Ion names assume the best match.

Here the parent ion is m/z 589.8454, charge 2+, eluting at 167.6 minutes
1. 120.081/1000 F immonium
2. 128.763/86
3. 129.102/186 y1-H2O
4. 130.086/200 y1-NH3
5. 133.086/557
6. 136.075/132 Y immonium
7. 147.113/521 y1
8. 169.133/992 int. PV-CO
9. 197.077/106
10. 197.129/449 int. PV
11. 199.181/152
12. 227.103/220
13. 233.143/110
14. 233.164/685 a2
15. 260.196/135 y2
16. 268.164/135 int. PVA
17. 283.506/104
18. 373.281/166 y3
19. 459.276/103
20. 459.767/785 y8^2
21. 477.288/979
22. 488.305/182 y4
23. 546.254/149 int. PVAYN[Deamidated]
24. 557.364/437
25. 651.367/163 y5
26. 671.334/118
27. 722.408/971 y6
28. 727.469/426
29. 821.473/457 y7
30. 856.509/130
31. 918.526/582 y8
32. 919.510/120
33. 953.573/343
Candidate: LFPVAYN[Deamidated]LIK (confident, 99%)
Modified residues: deamidation on N7
Formula: C59H91N11O14
Error: +1.3 ppm
Intensity explained: 66%
Bonds covered: 8 of 9
Order taken from the database: L1-F2

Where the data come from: Organism(s): Homo sapiens. Sample details: method: Q Exactive, LC-MS/MS. The peptides result from digestion with trypsin. Fragmentation type: HCD.